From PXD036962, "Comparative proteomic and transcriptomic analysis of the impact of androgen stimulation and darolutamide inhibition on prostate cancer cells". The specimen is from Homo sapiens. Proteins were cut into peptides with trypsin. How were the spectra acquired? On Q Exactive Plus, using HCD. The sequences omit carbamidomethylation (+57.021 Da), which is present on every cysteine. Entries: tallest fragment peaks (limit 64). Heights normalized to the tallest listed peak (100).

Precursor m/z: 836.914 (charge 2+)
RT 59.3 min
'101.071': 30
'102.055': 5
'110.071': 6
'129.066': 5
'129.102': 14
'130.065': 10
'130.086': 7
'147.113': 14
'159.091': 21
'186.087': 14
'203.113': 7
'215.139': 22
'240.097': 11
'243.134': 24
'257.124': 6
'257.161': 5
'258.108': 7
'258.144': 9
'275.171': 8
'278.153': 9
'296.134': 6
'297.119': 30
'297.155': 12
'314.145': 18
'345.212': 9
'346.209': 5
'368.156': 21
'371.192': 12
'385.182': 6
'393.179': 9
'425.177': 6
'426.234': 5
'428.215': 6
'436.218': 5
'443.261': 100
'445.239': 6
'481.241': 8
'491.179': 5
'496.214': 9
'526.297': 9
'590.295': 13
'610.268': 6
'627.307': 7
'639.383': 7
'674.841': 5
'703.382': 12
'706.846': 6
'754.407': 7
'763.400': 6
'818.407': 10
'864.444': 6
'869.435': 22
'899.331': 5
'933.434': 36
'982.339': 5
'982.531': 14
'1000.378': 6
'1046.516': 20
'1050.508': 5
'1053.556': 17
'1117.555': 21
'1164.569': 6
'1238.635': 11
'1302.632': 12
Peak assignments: 443.261 = y4 | 933.434 = y8 | 101.071 = immonium Q | 243.134 = b2 | 215.139 = a2 | 869.435 = y8-CH4SO | 1117.555 = y10 | 1046.516 = y9 | 314.145 = int QGQ | 1053.556 = y10-CH4SO | 186.087 = int QG | 147.113 = y1 | 129.102 = y1-H2O | 590.295 = y5 | 371.192 = b3 | 297.155 = int PAQ | 703.382 = y6 | 1302.632 = y12 | 1238.635 = y12-CH4SO | 240.097 = int EQ-H2O | 818.407 = y7 | 526.297 = y5-CH4SO | 258.144 = y2-NH3 | 275.171 = y2 | 627.307 = b6 | 258.108 = int EQ | 754.407 = y7-CH4SO | 130.086 = y1-NH3 | 639.383 = y6-CH4SO | 257.124 = int GQA | 706.846 = y13-H2O 2+ | 428.215 = b4 | 385.182 = int QGQA | 346.209 = y3 | 491.179 = int DDLM(+15.99) | 257.161 = y2-H2O | 102.055 = immonium E | 426.234 = y4-NH3
Leading candidate: LEQGQAIDDLM(+15.99)PAQK
Confidence: 99%
Calculated monoisotopic mass: 1671.8138 Da; Bond coverage: 13 of 14; Protein match: Creatine kinase B-type (CKB, P12277); Species: Homo sapiens; Neutral mass: 1671.813 Da